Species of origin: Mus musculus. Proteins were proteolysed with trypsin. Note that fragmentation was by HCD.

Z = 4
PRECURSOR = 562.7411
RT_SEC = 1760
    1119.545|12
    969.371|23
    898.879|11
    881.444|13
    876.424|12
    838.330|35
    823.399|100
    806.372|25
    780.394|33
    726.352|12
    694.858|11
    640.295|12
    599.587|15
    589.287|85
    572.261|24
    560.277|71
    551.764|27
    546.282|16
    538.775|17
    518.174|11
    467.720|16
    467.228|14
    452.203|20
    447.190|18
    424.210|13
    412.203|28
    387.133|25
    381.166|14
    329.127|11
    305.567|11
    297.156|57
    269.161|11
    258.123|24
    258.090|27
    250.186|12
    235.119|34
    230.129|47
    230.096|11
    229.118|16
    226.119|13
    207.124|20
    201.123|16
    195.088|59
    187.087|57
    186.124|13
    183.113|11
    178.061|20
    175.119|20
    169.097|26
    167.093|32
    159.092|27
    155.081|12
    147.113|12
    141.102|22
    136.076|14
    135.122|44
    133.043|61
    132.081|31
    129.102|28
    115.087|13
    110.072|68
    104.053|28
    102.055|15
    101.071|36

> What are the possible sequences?
AWGHPC[Carbamidomethyl]EMC[Carbamidomethyl]PAQPHPC[Carbamidomethyl]R[Deamidated]R - 90%

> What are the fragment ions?
101.071: imm(Q), 102.055: imm(E), 104.053: imm(M), 110.072: imm(H), 133.043: imm(C(cam)), 141.102: int(PA-CO), 159.092: imm(W), 167.093: int(GH-CO), 169.097: int(PA), 175.119: y1, 195.088: int(GH), 207.124: int(HP-CO), 226.119: int(QP), 230.096: int(PC[Carbamidomethyl]-CO), 230.129: a2, 235.119: int(HP), 258.090: int(PC[Carbamidomethyl]), 258.123: b2, 297.156: int(PAQ), 329.127: int(C[Carbamidomethyl]PA), 381.166: int(WGH), 387.133: int(PC[Carbamidomethyl]E), 412.203: y6++, 424.210: a4, 452.203: b4, 467.720: y7-NH3++, 518.174: int(PC[Carbamidomethyl]EM), 551.764: y9-NH3++, 560.277: y9++, 572.261: y4-NH3, 589.287: y4, 599.587: y14+++, 640.295: y10++, 726.352: y5, 806.372: y6-NH3, 823.399: y6, 838.330: b7, 898.879: y14++, 969.371: b8, 1119.545: y9

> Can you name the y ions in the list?
y1, y4, y5, y6, y9, y10 and y14.

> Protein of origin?
Fibrillin-1 (Fbn1, Q61554), residues 216 to 233.

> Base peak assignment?
m/z 823.399: y6, the last 6 residues (PHPCRR), charge 1+.